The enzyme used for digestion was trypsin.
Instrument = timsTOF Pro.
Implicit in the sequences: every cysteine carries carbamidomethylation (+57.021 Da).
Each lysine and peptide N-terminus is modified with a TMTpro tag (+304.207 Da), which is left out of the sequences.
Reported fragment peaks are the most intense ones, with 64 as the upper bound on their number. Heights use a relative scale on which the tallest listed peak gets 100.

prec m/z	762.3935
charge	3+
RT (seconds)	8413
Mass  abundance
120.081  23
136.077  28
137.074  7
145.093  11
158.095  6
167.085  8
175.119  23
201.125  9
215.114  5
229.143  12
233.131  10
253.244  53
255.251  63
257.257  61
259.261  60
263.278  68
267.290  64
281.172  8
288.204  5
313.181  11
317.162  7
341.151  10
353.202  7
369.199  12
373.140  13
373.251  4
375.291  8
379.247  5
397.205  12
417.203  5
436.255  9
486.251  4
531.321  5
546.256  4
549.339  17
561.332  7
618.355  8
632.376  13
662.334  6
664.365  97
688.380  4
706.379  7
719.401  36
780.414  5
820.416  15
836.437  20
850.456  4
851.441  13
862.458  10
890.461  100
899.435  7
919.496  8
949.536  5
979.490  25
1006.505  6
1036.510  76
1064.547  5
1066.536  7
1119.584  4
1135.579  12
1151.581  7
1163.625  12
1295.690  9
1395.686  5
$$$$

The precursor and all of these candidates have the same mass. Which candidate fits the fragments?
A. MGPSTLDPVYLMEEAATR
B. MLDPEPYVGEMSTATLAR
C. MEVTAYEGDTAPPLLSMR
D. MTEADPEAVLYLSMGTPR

B, peptide MLDPEPYVGEMSTATLAR.

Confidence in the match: 90%
Explained peaks:
175.119  y1
531.321  y5
632.376  y6
719.401  y7
979.490  y9
1036.510  y10
1135.579  y11
1395.686  y13
436.255  b1
549.339  b2
664.365  b3
890.461  b5
158.095  y1-NH3
546.256  internal PYVGE
136.077  Y immonium